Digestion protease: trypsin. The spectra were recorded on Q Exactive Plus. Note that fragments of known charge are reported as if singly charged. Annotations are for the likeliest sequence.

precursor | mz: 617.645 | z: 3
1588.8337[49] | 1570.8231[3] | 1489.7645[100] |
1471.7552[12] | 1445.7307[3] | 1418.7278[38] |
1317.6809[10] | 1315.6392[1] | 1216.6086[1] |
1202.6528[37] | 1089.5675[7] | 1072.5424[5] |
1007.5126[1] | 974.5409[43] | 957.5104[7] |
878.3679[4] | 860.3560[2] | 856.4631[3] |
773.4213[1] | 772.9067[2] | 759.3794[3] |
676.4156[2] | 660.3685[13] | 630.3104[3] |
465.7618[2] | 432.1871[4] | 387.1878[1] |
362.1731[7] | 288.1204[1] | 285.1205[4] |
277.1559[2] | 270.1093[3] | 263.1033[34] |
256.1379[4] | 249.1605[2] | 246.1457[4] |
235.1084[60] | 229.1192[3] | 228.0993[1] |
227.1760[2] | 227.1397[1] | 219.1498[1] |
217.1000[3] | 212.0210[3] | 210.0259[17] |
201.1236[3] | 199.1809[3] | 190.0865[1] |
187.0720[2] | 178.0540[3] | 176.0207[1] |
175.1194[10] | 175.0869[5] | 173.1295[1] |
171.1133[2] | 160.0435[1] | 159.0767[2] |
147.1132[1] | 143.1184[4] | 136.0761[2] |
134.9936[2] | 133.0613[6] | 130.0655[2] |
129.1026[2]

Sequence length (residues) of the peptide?
17 residues in total.

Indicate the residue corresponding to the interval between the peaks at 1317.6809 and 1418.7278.
The distance between the peaks is 101.0469, which fits the residue mass of threonine (T), 101.0477.

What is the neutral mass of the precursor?
1849.913 Da, from (m/z − 1.00728) × 3.

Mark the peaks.
175.1194 = y1 +R, 660.3685 = y6, 974.5409 = y9 +TGR, 1089.5675 = y10 +D, 1202.6528 = y11 +L, 1317.6809 = y12 +D, 1418.7278 = y13 +T, 1489.7645 = y14 +A, 1588.8337 = y15 +V, 263.1033 = b2 +DF, 362.1731 = b3 +V, 856.4631 = y8-17, 957.5104 = y9-17, 1072.5424 = y10-17, 1471.7552 = y14-18, 1570.8231 = y15-18, 235.1084 = a2, 143.1184 = internal-VA-28, 159.0767 = internal-TG, 171.1133 = internal-VA, 173.1295 = internal-TV-28, 201.1236 = internal-TV, 229.1192 = internal-DL, 270.1093 = internal-ATD-18, 288.1204 = internal-ATD, 387.1878 = internal-VATD

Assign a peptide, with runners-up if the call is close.
DFVATDLDTGRPSTTVR, 99%

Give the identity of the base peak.
Peak m/z 1489.7645 -> y14: the last 14 residues (ATDLDTGRPSTTVR), charge 1+.

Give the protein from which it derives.
Desmoglein-1 (DSG1, Q02413), residues 406 to 422.